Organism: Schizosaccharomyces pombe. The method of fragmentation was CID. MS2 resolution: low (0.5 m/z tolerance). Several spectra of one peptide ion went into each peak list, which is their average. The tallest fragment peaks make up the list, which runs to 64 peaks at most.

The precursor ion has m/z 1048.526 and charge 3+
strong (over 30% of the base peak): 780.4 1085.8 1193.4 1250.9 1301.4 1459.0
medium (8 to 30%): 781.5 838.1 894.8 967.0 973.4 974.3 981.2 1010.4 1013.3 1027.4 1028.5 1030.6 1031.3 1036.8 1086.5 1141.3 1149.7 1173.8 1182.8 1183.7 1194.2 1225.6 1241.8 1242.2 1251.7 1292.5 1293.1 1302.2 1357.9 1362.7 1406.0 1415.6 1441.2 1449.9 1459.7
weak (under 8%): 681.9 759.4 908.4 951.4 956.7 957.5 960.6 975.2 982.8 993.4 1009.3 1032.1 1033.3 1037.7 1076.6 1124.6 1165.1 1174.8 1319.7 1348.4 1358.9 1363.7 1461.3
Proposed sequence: NISDLTDSQAPTILNVVHTSEQPPTYFR
Estimated probability: 99%
Mods: none
Molecular formula: C138H215N37O47
Order not fixed by the main ion series: N1-I2, A10-I13, N15-V17, T19-E21, P23-R28
Fragment annotation: {"y26++": 1459.0, "y23++": 1301.4, "y19++": 1085.8, "y22++": 1250.9, "y21++": 1193.4, "y6": 780.4, "b22++": 1182.8, "y25++": 1415.6, "y24++": 1357.9, "y20++": 1149.7, "b22-H2O++": 1173.8, "y6 isotope": 781.5, "y26-H2O++": 1449.9, "y15++": 894.8, "b10-H2O": 1027.4, "y14++": 838.1, "y22-H2O++": 1241.8, "y11": 1362.7, "y10": 1225.6, "y19-H2O++": 1076.6, "y7": 908.4, "y11++": 681.9, "b7": 759.4, "y11 isotope": 1363.7}